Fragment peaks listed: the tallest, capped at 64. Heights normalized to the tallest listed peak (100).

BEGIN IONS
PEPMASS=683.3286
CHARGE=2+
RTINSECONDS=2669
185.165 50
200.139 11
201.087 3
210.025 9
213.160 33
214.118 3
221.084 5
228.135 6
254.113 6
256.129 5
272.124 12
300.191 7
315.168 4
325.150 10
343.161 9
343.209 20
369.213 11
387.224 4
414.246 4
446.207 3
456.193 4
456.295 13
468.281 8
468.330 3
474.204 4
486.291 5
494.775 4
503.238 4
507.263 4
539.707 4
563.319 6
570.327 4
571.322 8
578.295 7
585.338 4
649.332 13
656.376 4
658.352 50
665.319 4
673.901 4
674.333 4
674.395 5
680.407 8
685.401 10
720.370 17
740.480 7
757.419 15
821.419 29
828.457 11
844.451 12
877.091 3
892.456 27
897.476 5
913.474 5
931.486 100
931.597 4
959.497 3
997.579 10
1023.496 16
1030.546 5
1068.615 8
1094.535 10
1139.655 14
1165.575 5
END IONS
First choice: EAAAMATAAAM[+15.9949]AAAK
Posterior probability: 99%
Modified residues: oxidation on M11; Molecular formula: C55H96N16O20S2; Calculated mass: 1364.6428 Da; Precursor mass error: -0.1 ppm; Matched intensity: 34%; Cleavages seen: 9 of 14; Protein's organism: Dehalococcoides mccartyi; Measured neutral mass: 1364.643 Da; Stretches of unproven order: E1-A2, M11-K15
Fragment matches:
| m/z | ion |
|---|---|
| 200.139 | y(2)-H2O |
| 201.087 | b(2) |
| 214.118 | internal AAA |
| 254.113 | b(3)-H2O |
| 272.124 | b(3) |
| 315.168 | a(4) |
| 325.150 | b(4)-H2O |
| 343.161 | b(4) |
| 446.207 | a(5) |
| 456.193 | b(5)-H2O |
| 474.204 | b(5) |
| 507.263 | y(5) |
| 578.295 | y(6) |
| 585.338 | y(7)-CH4SO |
| 649.332 | y(7) |
| 656.376 | y(8)-CH4SO |
| 720.370 | y(8) |
| 757.419 | y(9)-CH4SO |
| 821.419 | y(9) |
| 828.457 | y(10)-CH4SO |
| 892.456 | y(10) |
| 959.497 | y(11)-CH4SO |
| 1023.496 | y(11) |
| 1094.535 | y(12) |
| 1165.575 | y(13) |
Probably mixed in: NIAAGAEPINLKR [z=2] - b(2) 228.135, y(6) 740.480, y(9) 997.579, y(10) 1068.615, y(11) 1139.655

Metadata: Source organism: Dehalococcoides mccartyi CBDB1. Urea lysis with freeze/thaw and sonication, DTT/IAA, trypsin digestion, C18 desalting; acetyl-lysine peptides enriched with PTMScan antibody beads; nanoLC C18 100 min gradient, Orbitrap Fusion or Q Exactive HF, HCD data-dependent acquisition. Sample conditions: strain: CBDB1; material: cells; medium: carbonate-buffered synthetic medium with acetate, hydrogen and 1,2,3-trichlorobenzene. Proteins were proteolysed with trypsin.